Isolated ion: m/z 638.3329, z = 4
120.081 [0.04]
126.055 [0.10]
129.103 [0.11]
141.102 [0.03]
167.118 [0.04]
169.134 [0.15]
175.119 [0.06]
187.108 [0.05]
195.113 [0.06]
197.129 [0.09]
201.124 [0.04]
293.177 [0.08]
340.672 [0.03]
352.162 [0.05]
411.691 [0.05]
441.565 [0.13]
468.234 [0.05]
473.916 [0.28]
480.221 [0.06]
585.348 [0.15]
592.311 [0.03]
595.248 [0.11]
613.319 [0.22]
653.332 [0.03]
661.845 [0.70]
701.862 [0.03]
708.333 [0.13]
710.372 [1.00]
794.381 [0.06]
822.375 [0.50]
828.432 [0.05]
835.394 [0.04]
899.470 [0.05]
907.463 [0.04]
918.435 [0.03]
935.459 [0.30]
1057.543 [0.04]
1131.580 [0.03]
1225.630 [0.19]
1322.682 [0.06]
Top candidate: DVHQDLNIPVPPPASAANEPNAKR (0.99)
Modified residues: none; Bond coverage: 14 of 23; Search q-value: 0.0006; Protein match: Proteasome activator complex subunit 3 isoform X1 (LOC113498463, A0A7E5W0X8); Location: 56-79; Organism: Trichoplusia ni; Order taken from the database: D1-H3, P9-V10, P13-A14, S15-A16, N18-E19, P20-K23
Ions assigned:
  167.118 PP-CO internal
  169.134 PV-CO internal
  175.119 y1
  187.108 a2
  195.113 PP internal
  197.129 PV internal
  293.177 y5++
  352.162 b3
  411.691 b7++
  441.565 y13+++
  468.234 b8++
  473.916 y14+++
  480.221 b4
  585.348 y5
  595.248 b5
  613.319 y12++
  653.332 y13-NH3++
  661.845 y13++
  701.862 y14-NH3++
  708.333 b6
  710.372 y14++
  794.381 a7
  822.375 b7
  828.432 y7
  899.470 y8
  907.463 a8
  918.435 b8-NH3
  935.459 b8
  1057.543 y10
  1131.580 b10
  1225.630 y12
  1322.682 y13

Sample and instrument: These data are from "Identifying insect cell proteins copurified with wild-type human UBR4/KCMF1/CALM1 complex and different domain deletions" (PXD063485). Origin (species): Trichoplusia ni. Cleaved with Asp-N. Instrument and fragmentation method: Orbitrap Exploris 480, HCD.